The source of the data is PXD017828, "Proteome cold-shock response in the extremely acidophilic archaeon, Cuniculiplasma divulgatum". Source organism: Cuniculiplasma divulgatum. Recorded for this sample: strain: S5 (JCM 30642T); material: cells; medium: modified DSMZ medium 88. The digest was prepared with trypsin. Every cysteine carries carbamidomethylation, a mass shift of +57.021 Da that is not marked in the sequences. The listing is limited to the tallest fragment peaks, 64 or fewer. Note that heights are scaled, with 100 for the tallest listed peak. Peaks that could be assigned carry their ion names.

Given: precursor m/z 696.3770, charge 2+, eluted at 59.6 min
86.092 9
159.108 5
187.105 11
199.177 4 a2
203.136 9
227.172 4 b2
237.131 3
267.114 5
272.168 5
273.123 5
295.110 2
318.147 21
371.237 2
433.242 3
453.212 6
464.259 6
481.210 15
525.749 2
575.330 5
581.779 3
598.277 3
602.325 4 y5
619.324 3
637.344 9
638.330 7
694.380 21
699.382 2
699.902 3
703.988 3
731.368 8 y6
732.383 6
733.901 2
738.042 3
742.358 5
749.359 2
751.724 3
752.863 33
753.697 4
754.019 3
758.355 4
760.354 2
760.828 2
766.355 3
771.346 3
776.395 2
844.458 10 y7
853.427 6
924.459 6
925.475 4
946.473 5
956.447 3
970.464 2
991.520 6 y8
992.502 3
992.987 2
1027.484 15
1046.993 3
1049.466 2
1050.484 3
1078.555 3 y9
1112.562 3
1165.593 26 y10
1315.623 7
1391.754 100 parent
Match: ILSSFIEAENIR
Match confidence: 0.90
Next best: none close
Theoretical neutral mass: 1390.7456 Da; Mass error: -4.4 ppm; Intensity explained: 35%; Backbone bonds with an ion: 6 of 11; Organism: Cuniculiplasma divulgatum; Observed mass: 1390.739 Da